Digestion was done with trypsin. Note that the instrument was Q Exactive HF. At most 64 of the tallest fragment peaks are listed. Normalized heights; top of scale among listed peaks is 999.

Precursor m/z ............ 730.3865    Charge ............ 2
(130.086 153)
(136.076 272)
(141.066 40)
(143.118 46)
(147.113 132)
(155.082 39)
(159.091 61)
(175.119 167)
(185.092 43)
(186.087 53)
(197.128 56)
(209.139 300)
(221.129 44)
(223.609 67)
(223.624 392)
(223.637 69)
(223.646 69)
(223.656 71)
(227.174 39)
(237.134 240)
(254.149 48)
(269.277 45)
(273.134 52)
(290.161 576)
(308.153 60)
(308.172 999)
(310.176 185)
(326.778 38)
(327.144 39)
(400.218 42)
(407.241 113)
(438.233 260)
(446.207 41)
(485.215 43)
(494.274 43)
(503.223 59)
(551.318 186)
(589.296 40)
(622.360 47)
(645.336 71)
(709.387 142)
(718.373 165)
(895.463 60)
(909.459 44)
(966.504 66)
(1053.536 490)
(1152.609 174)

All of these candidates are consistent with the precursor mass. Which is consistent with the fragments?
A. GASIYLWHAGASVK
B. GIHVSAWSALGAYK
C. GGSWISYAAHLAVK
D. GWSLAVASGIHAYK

B

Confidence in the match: almost certain, 99%
Ion assignments:
  147.113 y1 +K
  310.176 y2 +Y
  438.233 y4 +GA
  551.318 y5 +L
  622.360 y6 +A
  709.387 y7 +S
  895.463 y8 +W
  966.504 y9 +A
  1053.536 y10 +S
  1152.609 y11 +V
  645.336 y12²⁺ +H
  308.172 b3 +GIH
  407.241 b4 +V
  494.274 b5 +S
  909.459 b9
  130.086 y1-NH3
  290.161 b3-H2O
  143.118 a2
  209.139 int(HV-CO)
  237.134 int(HV)
  136.076 Y immonium
  159.091 W immonium